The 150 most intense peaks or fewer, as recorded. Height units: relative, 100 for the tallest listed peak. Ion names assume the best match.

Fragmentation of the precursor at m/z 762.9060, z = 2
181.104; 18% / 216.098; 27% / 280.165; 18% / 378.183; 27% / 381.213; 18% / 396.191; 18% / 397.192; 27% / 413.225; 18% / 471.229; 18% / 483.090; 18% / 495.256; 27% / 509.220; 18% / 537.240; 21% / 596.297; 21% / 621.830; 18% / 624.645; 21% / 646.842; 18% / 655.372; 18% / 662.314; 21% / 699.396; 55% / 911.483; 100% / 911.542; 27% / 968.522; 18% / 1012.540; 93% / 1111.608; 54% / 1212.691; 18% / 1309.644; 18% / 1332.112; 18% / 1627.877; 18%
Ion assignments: b2 (216.10), b4-H2O (396.19), b5-H2O (495.26), b6-H2O (596.30), y12-NH3^2 (646.84), y12^2 (655.37), y6 (699.40), y8 (911.48), y9 (1012.54), y10 (1111.61), y11 (1212.69)
Best hit: TNPTVTPDLSINPR
Probability correct: 90%
Molecular formula: C65H109N19O23 | Calculated monoisotopic mass: 1523.7944 Da | Precursor error: +2.0 ppm | Precursor neutral mass: 1523.797 Da | Residues the ladder does not order: T1-N2, P7-D8, L9-R14

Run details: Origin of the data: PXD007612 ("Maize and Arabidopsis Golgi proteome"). Species in the dataset: Arabidopsis thaliana and Zea mays. Protein cleavage by trypsin. Spectra were acquired on TripleTOF 5600.